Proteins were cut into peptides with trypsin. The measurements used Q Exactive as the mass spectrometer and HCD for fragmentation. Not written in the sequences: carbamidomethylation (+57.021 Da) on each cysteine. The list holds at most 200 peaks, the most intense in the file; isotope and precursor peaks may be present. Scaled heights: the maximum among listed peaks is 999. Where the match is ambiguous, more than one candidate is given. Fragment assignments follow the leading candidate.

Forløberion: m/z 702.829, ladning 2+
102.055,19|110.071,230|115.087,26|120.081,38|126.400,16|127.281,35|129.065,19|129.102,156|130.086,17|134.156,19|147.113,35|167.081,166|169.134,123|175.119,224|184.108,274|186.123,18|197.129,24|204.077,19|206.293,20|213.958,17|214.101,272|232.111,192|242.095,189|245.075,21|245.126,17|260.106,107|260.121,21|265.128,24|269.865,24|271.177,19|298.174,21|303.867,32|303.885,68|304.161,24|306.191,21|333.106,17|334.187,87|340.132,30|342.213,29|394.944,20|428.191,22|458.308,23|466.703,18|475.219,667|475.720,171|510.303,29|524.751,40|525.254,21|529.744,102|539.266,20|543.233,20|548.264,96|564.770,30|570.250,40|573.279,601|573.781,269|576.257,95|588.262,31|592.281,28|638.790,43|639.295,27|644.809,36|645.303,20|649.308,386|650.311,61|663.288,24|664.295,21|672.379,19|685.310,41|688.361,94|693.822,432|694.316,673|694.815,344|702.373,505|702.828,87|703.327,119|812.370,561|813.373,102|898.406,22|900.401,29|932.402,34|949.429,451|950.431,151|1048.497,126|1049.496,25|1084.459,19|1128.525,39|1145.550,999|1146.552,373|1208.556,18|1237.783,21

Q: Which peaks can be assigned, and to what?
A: 175.12 = y1 +R, 304.16 = y2 +E, 592.28 = y4 +CK, 649.31 = y5 +G, 812.37 = y6 +Y, 949.43 = y7 +H, 475.22 = y7^2, 1048.50 = y8 +V, 524.75 = y8^2, 1145.55 = y9 +P, 573.28 = y9^2, 260.11 = b2 +QM, 932.40 = y7-NH3, 466.70 = y7-NH3^2, 1128.53 = y9-NH3, 564.77 = y9-NH3^2, 242.10 = b2-H2O, 340.13 = b3-NH3, 576.26 = b5-NH3, 1084.46 = b9-NH3, 232.11 = a2, 693.82 = precursor-H2O^2, 694.32 = precursor-NH3^2, 702.83 = precursor^2, 169.13 = internal-PV-CO, 197.13 = internal-PV, 334.19 = internal-PVH, 102.06 = immonium E, 110.07 = immonium H, 475.72 = y7^2 isotope, 525.25 = y8^2 isotope, 573.78 = y9^2 isotope, 650.31 = y5 isotope, 694.82 = precursor-NH3^2 isotope, 703.33 = precursor^2 isotope, 813.37 = y6 isotope, 950.43 = y7 isotope, 1049.50 = y8 isotope, 1146.55 = y9 isotope

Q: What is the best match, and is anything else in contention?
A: QMPVHYGCKER, very strong